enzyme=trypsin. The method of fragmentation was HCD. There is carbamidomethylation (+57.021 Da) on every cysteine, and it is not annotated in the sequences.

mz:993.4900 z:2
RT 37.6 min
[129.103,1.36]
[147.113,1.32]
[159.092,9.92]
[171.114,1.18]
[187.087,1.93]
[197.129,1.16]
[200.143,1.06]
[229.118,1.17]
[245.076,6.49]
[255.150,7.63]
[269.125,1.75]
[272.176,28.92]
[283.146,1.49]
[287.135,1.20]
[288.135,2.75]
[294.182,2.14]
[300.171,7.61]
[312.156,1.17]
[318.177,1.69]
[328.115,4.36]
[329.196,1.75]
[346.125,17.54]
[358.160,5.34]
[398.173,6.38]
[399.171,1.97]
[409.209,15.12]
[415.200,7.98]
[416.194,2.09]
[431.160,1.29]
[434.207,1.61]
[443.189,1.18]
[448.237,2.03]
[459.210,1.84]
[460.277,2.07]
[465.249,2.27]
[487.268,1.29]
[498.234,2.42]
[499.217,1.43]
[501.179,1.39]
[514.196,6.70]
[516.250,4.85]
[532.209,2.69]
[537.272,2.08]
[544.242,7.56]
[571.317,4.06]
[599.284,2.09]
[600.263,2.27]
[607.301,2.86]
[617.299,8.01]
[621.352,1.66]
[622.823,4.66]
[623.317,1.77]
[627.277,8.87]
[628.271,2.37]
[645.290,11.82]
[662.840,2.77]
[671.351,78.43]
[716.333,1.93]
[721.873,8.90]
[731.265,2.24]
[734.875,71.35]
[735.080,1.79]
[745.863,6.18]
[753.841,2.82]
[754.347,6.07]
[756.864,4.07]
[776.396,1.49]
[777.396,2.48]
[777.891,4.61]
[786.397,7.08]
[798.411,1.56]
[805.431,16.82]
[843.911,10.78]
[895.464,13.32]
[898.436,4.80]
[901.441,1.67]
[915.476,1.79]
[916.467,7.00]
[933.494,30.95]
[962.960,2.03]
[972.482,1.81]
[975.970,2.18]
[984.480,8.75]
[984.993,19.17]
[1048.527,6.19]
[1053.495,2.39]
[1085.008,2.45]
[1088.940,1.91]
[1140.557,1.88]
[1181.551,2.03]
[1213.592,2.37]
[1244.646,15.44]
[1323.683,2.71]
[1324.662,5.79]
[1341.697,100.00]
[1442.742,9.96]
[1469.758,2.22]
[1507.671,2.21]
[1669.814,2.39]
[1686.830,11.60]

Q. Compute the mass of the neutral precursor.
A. 1984.965 Da = 2 × (m/z − 1.00728).

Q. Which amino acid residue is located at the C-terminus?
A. K (lysine).

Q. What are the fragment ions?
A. y12 = 1341.70, y12^2 = 671.35, y8 = 933.49, a2 = 272.18, internal-DET = 346.13, y7 = 805.43, y11 = 1244.65, internal-PPVD = 409.21, b5 = 645.29, y15 = 1686.83, y15^2 = 843.91, y13 = 1442.74, Imm-W = 159.09, y13^2 = 721.87, b5-H2O = 627.28, prec-H2O^2 = 984.48, a5 = 617.30, b3 = 415.20, b2 = 300.17, b4 = 544.24, y14^2 = 786.40, y8-NH3 = 916.47, internal-DE = 245.08, y9 = 1048.53, y12-NH3 = 1324.66, internal-IDE = 358.16, y9-NH3^2 = 516.25, y11^2 = 622.82, y14-NH3^2 = 777.89, internal-DET-H2O = 328.12, y12-NH3^2 = 662.84, y12-H2O = 1323.68, y14-H2O^2 = 777.40, b9 = 1053.50, y4 = 465.25, internal-PPV = 294.18, internal-PPVDQ = 537.27, b10 = 1181.55, internal-IDET = 459.21, y8-H2O = 915.48, y3 = 318.18, y5 = 621.35, y1-H2O = 129.10, y1 = 147.11, internal-ID = 229.12, internal-PVD = 312.16, internal-PV = 197.13

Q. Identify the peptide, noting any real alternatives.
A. WIDETPPVDQPSRFGNK 99%

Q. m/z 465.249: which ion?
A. That's y4 at m/z 465.249, in other words the last 4 residues (FGNK), charge 1+.

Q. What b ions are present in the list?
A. b2, b3, b4, b5, b9 and b10.